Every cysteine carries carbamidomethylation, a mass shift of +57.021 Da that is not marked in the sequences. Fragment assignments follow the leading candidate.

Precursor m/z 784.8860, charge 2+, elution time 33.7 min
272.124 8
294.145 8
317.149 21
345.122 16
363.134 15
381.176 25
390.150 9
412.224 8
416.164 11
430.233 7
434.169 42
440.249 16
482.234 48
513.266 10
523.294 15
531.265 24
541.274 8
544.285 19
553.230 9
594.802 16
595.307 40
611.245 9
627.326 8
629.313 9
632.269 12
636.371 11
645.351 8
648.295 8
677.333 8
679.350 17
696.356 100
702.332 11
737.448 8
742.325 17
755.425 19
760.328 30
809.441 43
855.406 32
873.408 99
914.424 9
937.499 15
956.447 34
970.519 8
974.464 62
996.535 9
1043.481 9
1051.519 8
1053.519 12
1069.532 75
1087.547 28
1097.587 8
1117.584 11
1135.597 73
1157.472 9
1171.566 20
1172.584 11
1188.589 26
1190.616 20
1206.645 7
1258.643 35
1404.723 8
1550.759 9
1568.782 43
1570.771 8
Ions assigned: y2 (294.145); b3-H2O (345.122); b3 (363.134); y3 (381.176); b4-H2O (416.164); int LTSQ (430.233); b4 (434.169); int PTQI (440.249); y5 (595.307); b6 (632.269); y6 (696.356); b7-H2O (742.325); b7 (760.328); y7 (809.441); b8-H2O (855.406); b8 (873.408); y8 (937.499); b9-H2O (956.447); b9 (974.464); b10-H2O (1069.532); b10 (1087.547); y10-H2O (1117.584); y10 (1135.597); b11-NH3 (1171.566); b11 (1188.589); y11 (1206.645)
Assignment: TCTAPTQITLTSQF
Confidence: near certain
Mods: only the fixed ones; Error: +1.4 ppm; Cleavages seen: 9 of 13; Cleavage: one end was not made by the enzyme; Order taken from the database: T1-T3, P5-T6, Q13-F14

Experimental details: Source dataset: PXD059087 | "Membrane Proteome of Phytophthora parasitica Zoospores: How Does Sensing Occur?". The sample analysed here came from Phytophthora nicotianae. Experimental condition: material: zoospore cell body membrane fraction; time: zoospore stage; medium: V8 liquid medium, then 2% water agar for 7 days, zoospores released in water; extract: membrane-enriched (Mem-PER), SDS-PAGE gel band in-gel tryptic digest. Protein cleavage by trypsin. Measurements were performed with timsTOF Pro as the instrument.